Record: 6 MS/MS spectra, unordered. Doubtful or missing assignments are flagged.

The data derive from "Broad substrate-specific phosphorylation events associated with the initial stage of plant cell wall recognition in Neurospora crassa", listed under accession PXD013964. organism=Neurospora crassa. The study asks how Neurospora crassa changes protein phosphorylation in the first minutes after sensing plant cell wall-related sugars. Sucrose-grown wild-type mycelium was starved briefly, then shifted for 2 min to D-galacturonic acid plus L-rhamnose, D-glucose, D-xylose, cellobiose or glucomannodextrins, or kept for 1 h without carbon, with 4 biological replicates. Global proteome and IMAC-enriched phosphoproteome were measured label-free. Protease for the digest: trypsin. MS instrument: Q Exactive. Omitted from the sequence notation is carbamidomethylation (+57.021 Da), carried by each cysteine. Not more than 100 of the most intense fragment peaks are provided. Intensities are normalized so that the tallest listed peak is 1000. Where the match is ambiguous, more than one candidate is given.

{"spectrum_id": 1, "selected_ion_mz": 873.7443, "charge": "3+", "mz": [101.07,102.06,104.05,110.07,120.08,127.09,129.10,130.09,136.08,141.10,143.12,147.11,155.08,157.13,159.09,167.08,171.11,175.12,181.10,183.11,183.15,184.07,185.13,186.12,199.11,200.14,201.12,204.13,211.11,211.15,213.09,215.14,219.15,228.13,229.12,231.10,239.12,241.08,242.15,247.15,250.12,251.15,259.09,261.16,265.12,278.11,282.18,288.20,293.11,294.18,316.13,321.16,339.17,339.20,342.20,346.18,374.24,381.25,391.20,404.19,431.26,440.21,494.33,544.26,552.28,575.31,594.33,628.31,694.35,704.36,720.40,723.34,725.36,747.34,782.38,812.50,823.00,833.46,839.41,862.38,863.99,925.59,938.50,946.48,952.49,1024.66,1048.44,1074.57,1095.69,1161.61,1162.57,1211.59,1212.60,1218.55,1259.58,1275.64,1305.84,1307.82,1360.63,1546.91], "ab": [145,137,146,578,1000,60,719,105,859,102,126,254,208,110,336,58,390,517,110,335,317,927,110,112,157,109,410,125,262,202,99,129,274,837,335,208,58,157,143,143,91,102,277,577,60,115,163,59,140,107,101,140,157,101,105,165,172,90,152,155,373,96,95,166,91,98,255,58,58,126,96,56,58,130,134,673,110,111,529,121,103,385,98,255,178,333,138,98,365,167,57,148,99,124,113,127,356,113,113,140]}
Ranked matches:
  LNYEWEATHLTCFLGGMYGLGGK picked at isotope +2 (secure)
Matched peaks:
147.11,y1
204.13,y2
261.16,y3
374.24,y4
431.26,y5
594.33,y6
725.36,y7
782.38,y8
839.41,y9
952.49,y10
1259.58,y12
1360.63,y13
228.13,b2
391.20,b3
129.10,y1-18
130.09,y1-17
186.12,y2-18
211.11,b2-17
200.14,a2
102.06,imm. E
104.05,imm. M
110.07,imm. H
120.08,imm. F
136.08,imm. Y
159.09,imm. W

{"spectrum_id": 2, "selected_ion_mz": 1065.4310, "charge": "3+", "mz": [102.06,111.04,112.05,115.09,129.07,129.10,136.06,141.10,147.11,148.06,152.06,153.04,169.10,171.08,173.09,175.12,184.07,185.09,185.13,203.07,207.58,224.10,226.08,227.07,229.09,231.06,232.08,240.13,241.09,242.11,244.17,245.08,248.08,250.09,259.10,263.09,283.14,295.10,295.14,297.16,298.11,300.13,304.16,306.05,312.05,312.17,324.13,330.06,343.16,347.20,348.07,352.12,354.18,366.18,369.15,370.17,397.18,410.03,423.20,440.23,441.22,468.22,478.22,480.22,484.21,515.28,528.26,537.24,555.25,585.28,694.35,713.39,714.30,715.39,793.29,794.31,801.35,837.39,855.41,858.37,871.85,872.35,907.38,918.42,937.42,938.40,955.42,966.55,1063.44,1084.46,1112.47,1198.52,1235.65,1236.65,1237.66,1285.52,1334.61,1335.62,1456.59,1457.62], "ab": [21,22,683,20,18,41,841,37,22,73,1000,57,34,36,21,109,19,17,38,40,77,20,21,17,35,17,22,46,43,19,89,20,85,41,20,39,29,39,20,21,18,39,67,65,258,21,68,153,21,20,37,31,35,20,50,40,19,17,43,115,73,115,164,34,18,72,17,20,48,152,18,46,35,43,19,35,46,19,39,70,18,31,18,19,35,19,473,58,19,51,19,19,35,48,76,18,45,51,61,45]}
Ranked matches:
  AGGGGS[Phospho]VSGSGVGGPGSAAGGGDGGGSNEPGSEGSHER picked at isotope +2 (uncertain)
  AGGGGSVS[Phospho]GSGVGGPGSAAGGGDGGGSNEPGSEGSHER picked at isotope +2 (outside chance)
  AGGGGSVSGS[Phospho]GVGGPGSAAGGGDGGGSNEPGSEGSHER picked at isotope +2 (outside chance)
The doubt is over which residue is modified.
Matched peaks (best match):
175.12,y1
304.16,y2
441.22,y3
528.26,y4
585.28,y5
714.30,y6
801.35,y7
858.37,y8
955.42,y9
478.22,y9(2+)
1084.46,y10
1198.52,y11
1285.52,y12
1456.59,y15
871.85,y19(2+)
907.38,y20(2+)
1063.44,y24(2+)
129.07,b2
300.13,b5
937.42,y9-18
938.40,y9-17
369.15,b6-98
468.22,b7-98
555.25,b8-98
855.41,b12-98
224.10,PGS-18 internal
229.09,GGGG internal
242.11,PGS internal
102.06,imm. E
872.35,y19(2+)+i

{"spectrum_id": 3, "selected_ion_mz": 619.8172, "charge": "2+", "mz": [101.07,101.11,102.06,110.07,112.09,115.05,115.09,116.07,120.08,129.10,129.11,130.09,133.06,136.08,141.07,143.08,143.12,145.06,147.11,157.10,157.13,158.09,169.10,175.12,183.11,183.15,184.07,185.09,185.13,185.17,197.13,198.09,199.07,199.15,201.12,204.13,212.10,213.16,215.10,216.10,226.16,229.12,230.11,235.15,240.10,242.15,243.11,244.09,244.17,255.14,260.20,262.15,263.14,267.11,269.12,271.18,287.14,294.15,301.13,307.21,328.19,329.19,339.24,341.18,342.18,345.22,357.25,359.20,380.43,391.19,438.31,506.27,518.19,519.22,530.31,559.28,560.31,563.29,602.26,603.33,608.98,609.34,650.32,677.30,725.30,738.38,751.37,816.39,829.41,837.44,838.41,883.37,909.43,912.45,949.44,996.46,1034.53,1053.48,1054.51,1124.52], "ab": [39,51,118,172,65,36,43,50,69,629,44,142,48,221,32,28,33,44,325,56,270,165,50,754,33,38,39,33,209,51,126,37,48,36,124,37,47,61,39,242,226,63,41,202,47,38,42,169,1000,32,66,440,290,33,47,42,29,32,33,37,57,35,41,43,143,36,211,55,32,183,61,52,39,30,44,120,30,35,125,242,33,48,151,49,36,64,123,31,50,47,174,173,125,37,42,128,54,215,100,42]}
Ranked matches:
  IAGSASTSGFPSR picked at isotope +1 (secure)
Matched peaks:
175.12,y1
262.15,y2
359.20,y3
506.27,y4
563.29,y5
650.32,y6
751.37,y7
838.41,y8
909.43,y9
996.46,y10
1053.48,y11
1124.52,y12
185.13,b2
242.15,b3
329.19,b4
158.09,y1-17
342.18,y3-17
157.13,a2
198.09,AGS-18 internal
216.10,AGS internal
287.14,AGSA internal
112.09,imm. R-17
120.08,imm. F
129.11,imm. R

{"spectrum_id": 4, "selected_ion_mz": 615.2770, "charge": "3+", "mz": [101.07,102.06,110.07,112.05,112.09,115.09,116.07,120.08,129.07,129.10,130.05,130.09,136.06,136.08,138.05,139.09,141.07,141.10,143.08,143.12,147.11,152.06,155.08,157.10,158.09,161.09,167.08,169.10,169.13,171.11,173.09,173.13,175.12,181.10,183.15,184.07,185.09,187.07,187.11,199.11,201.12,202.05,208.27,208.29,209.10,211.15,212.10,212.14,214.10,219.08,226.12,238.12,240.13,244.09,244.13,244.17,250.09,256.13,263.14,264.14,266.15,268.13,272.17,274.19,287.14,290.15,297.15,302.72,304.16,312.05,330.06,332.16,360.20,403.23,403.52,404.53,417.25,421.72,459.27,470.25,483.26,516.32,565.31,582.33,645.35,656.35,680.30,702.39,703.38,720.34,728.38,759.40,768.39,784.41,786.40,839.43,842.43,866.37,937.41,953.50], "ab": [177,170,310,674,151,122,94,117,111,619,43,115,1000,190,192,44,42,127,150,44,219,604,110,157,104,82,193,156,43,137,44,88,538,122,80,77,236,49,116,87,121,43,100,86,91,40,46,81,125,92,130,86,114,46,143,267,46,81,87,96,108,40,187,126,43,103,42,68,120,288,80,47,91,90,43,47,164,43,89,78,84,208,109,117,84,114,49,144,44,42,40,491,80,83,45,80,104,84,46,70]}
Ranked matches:
  KDS[Phospho]VAVEGAM[Oxidation]GGEVIRE picked at isotope +1 (probable)
Matched peaks:
304.16,y2
417.25,y3
516.32,y4
645.35,y5
702.39,y6
759.40,y7
244.13,b2
680.30,b6
866.37,b8
937.41,b9
130.05,y1-18
287.14,y2-17
842.43,y8-64
226.12,b2-18
483.26,b5-98
582.33,b6-98
768.39,b8-98
839.43,b9-98
102.06,imm. E
112.09,imm. R-17

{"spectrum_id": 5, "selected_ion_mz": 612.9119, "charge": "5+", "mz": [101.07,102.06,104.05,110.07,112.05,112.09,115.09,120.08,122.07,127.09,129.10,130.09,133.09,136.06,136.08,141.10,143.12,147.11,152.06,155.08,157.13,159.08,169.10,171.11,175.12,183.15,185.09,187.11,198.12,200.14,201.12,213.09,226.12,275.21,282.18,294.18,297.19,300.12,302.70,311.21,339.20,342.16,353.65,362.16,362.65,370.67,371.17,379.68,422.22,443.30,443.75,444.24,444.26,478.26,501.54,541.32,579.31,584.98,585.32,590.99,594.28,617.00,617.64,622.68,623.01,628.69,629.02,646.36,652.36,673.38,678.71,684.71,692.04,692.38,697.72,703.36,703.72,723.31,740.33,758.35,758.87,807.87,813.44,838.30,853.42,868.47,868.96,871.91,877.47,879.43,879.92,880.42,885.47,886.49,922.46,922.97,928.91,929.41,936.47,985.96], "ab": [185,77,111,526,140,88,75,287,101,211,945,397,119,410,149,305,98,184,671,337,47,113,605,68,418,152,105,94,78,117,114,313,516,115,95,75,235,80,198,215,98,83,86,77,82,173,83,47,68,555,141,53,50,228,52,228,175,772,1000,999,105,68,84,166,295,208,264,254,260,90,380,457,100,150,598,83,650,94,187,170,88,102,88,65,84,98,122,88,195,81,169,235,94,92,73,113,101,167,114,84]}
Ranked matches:
  T[Phospho]GGKENNGLGPALPIRPNHTGSNRPPATR picked at isotope +1 (favoured)
Matched peaks:
175.12,y1
444.26,y4
541.32,y5
478.26,y9(2+)
590.99,y16(3+)
628.69,y17(3+)
652.36,y18(3+)
684.71,y19(3+)
703.72,y20(3+)
838.30,b8
877.47,y16-17(2+)
342.16,b7-98(2+)
740.33,b8-98
370.67,b8-98(2+)
853.42,b9-98
226.12,GPA internal
282.18,PAL internal
339.20,LGPA internal
102.06,imm. E
110.07,imm. H
112.09,imm. R-17
629.02,y17(3+)+i

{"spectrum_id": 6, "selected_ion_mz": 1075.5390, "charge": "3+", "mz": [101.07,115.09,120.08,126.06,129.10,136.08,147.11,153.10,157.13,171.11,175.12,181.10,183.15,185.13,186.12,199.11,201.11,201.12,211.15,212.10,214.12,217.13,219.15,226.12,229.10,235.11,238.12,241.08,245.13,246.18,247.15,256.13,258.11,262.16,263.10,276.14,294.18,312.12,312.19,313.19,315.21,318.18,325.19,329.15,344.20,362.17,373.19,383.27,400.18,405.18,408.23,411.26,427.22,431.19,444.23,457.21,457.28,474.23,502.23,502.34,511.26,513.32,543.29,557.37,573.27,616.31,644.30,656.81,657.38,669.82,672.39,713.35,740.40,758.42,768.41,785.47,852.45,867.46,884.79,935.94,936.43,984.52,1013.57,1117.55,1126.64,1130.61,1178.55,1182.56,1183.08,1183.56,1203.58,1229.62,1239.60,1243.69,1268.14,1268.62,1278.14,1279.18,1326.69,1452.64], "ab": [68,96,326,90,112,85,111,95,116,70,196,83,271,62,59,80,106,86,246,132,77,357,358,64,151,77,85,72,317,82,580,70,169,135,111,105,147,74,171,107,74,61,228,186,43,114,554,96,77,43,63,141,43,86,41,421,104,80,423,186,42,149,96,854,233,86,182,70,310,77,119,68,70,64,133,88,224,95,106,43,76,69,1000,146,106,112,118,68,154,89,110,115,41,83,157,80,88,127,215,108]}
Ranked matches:
  AIGSCGSYLDGGTNVPFQEAAIPMLDPTLVK picked at isotope +3 (probable)
Matched peaks:
147.11,y1
246.18,y2
557.37,y5
672.39,y6
785.47,y7
1013.57,y9
185.13,b2
1452.64,b15
129.10,y1-18
157.13,a2
294.18,PTL-18 internal
312.19,PTL internal
329.15,QEA internal
344.20,VPF internal
373.19,PFQ internal
400.18,QEAA internal
405.18,FQE internal
411.26,PTLV internal
427.22,LDPT internal
457.21,PMLD internal
502.23,PFQE internal
573.27,PFQEA internal
644.30,PFQEAA internal
101.07,imm. Q
120.08,imm. F
136.08,imm. Y